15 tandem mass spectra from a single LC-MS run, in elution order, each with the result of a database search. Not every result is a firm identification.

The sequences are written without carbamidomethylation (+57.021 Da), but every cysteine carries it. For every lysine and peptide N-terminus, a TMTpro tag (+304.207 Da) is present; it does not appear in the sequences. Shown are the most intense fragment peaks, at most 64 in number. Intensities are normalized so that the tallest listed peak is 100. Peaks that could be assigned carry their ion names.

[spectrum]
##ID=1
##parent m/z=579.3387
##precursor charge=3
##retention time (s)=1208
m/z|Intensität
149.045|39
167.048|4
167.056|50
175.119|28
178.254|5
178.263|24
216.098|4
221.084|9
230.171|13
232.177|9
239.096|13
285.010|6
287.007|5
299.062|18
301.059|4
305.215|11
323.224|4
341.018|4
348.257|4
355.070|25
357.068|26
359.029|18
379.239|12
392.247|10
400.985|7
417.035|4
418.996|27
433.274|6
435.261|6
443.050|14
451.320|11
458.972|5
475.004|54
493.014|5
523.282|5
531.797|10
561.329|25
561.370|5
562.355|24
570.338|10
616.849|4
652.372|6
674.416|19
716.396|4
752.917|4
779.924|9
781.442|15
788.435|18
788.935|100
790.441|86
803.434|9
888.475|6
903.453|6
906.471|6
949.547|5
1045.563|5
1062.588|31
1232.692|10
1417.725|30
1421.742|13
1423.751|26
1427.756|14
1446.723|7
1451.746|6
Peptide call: not identified

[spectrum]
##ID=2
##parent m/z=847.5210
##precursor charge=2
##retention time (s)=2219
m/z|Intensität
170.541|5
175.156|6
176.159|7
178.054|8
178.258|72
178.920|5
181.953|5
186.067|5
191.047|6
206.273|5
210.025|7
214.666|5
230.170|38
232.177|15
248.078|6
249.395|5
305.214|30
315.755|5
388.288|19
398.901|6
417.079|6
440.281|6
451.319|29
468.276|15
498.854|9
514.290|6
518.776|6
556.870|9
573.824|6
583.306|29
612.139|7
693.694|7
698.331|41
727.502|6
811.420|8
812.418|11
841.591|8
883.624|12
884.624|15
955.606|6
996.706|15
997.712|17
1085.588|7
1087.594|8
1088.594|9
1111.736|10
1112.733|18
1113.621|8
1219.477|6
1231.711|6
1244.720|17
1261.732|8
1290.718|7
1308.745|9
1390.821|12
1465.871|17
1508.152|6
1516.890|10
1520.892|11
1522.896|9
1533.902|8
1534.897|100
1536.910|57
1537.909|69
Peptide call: unidentified

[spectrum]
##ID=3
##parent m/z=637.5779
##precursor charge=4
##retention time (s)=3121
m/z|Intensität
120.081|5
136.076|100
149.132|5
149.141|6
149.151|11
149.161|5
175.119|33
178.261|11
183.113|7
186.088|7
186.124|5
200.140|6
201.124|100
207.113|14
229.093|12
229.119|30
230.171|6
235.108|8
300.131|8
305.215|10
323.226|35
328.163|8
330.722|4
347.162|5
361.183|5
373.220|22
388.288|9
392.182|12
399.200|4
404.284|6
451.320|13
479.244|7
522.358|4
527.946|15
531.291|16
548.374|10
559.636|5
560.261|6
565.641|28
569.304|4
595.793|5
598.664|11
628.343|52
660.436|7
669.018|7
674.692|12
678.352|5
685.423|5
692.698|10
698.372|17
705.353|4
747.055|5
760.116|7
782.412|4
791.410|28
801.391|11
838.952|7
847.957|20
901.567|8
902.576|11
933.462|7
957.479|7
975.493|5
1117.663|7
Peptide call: no reliable match

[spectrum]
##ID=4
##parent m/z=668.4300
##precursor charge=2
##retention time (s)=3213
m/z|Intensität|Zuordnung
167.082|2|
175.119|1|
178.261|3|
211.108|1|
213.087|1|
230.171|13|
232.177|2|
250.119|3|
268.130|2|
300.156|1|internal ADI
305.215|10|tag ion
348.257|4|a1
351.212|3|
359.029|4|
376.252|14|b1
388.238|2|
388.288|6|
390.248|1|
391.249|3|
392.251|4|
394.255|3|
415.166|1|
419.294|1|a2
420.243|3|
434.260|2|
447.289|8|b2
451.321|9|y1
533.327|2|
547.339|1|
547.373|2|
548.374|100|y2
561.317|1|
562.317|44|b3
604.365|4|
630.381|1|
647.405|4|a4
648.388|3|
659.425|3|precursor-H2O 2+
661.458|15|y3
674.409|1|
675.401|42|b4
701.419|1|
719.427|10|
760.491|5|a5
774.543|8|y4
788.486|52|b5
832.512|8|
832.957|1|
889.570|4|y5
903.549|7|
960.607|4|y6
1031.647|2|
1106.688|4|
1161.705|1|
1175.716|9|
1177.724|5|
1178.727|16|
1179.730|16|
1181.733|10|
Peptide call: AADILPK, probability 0.90
Bonds covered: 6 of 6

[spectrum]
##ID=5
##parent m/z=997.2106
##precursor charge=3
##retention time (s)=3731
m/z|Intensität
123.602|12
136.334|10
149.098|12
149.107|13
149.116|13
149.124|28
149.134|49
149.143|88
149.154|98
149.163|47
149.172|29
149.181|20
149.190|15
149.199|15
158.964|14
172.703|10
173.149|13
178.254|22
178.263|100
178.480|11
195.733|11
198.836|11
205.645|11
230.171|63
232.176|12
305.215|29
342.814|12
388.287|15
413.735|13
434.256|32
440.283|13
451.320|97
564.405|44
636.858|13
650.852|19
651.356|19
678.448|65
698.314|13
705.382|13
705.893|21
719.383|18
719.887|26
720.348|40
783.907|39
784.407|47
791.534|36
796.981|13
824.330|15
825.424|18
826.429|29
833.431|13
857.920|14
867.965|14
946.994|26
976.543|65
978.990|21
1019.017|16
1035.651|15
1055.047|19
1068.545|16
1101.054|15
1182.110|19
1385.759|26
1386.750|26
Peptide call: none found

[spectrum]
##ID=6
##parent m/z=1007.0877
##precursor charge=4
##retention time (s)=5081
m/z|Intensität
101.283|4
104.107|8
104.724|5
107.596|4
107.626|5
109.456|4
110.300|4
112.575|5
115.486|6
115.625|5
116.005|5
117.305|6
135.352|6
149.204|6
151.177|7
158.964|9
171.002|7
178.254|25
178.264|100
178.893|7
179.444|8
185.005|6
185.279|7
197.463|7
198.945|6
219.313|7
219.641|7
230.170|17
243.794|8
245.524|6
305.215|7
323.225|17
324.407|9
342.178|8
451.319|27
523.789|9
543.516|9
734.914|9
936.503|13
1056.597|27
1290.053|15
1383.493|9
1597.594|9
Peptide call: no reliable match

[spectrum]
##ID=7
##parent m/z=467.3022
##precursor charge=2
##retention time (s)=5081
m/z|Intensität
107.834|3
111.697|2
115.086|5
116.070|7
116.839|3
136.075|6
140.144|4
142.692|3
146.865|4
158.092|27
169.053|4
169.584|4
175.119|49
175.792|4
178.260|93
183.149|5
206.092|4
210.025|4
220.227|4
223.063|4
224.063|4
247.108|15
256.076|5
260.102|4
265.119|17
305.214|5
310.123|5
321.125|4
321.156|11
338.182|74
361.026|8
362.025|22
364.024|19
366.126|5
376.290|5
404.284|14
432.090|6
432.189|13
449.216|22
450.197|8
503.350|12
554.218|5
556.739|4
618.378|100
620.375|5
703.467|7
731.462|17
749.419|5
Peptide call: none found

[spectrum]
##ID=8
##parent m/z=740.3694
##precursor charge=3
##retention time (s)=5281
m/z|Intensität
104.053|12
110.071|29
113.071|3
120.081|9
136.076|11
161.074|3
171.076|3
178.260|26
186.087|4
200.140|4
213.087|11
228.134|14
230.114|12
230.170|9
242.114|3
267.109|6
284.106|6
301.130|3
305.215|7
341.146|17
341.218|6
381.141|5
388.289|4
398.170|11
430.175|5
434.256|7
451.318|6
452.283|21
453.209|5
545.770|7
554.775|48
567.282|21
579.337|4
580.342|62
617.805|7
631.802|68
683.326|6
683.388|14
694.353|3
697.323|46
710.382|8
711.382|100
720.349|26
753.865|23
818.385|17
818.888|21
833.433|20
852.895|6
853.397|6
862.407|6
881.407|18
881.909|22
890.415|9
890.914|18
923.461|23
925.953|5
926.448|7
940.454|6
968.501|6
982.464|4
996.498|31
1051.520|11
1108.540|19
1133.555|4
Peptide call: no reliable match

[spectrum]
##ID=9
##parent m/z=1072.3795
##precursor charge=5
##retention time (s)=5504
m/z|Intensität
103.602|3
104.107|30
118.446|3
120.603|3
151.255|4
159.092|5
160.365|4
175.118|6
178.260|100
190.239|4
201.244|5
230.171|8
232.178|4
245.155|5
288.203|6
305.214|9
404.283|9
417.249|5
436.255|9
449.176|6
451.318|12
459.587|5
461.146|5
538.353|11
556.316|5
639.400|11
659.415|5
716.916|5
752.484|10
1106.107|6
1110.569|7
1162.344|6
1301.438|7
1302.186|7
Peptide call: none found

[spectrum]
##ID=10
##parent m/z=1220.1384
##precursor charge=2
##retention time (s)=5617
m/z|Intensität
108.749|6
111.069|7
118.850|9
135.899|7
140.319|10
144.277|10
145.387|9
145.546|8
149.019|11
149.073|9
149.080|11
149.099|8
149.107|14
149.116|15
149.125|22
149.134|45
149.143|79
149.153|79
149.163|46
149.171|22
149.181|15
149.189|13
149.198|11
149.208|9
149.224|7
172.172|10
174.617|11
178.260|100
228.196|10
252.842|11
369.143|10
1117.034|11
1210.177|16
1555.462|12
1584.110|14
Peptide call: no confident match

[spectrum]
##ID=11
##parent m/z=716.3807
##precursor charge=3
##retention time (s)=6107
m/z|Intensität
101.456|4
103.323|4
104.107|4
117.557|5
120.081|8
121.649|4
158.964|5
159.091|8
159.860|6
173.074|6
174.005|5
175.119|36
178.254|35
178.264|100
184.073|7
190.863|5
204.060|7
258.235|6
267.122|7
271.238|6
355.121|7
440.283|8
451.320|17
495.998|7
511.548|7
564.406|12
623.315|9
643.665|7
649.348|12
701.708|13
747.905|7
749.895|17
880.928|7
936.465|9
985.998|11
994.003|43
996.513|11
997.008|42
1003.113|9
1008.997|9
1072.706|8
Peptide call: unknown

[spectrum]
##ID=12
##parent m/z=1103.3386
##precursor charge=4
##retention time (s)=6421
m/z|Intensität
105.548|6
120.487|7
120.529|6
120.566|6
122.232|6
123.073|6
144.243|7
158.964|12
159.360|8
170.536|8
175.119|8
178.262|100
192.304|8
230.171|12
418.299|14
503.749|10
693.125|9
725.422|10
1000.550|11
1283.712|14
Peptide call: unassigned

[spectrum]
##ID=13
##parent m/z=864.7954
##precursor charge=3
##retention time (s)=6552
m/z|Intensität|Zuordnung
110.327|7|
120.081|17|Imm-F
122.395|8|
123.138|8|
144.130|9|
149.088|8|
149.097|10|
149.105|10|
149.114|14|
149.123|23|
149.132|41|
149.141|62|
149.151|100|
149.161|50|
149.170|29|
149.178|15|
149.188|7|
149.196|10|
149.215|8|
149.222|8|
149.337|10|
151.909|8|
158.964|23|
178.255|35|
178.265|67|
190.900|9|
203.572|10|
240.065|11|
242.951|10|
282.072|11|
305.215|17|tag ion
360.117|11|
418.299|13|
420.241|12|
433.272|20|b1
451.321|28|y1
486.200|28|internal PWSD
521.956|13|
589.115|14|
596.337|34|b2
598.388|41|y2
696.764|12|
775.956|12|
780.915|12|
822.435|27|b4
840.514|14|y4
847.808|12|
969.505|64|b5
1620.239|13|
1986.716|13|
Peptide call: QYPEFPWSDVQAEIFK, probability 0.90
Bonds covered: 7 of 15

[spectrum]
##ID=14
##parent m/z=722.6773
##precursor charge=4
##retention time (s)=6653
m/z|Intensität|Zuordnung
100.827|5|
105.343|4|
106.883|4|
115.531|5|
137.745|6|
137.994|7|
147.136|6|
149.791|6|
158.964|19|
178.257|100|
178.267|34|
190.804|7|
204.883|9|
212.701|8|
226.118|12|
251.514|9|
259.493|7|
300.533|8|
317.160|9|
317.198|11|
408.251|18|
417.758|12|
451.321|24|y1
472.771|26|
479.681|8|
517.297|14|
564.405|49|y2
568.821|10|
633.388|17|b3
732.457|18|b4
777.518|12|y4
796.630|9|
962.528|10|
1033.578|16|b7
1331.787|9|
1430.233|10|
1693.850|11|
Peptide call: NTLVTEAVQAPQLAAEAVNVIK, probability 0.90
Bonds covered: 6 of 21

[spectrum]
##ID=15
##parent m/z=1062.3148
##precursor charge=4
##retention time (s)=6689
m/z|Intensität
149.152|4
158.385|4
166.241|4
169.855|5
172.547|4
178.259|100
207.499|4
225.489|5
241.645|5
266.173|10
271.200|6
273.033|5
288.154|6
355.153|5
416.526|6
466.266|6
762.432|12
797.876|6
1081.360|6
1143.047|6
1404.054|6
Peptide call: no reliable match

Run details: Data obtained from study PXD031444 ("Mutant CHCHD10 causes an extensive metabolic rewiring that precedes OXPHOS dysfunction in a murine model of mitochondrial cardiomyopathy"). Species sampled: Mus musculus. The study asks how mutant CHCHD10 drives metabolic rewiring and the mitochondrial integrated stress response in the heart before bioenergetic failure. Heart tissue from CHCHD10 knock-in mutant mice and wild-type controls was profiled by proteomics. Enzymatic digestion was performed using trypsin. The instrument in this experiment was Orbitrap Fusion Lumos; ions were fragmented by HCD.